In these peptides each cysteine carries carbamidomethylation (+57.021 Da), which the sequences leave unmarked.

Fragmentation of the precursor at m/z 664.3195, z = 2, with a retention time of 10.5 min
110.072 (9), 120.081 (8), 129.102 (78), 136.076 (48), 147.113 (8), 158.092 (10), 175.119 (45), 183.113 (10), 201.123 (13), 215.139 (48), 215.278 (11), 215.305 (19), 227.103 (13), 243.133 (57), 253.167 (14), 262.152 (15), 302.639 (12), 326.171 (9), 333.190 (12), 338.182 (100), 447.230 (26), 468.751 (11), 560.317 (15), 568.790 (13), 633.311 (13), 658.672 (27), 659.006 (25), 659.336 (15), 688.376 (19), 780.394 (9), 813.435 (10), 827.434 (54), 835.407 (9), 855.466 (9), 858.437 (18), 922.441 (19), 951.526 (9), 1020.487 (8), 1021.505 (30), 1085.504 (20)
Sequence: IEYSM[Oxidation]QLNASR - 99%
Mods: oxidation on M5 | Theoretical neutral mass: 1326.6238 Da | Intensity explained: 44% | Measured neutral mass: 1326.624 Da
Annotated peaks: 136.076 (immonium Y) | 158.092 (y1-NH3) | 175.119 (y1) | 215.139 (a2) | 243.133 (b2) | 262.152 (y2) | 333.190 (y3) | 447.230 (y4) | 560.317 (y5) | 688.376 (y6) | 835.407 (y7) | 858.437 (y8-CH4SO) | 922.441 (y8) | 1021.505 (y9-CH4SO) | 1085.504 (y9)

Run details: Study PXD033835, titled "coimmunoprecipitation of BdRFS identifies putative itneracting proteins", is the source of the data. The sample originates from Brachypodium distachyon. Experimental condition: material: leaf; health: healthy; extract: co-immunoprecipitation eluate, in-gel trypsin digest. Cleavage enzyme: trypsin. The peptide ions were fragmented by HCD; the mass spectrometer was Q Exactive HF.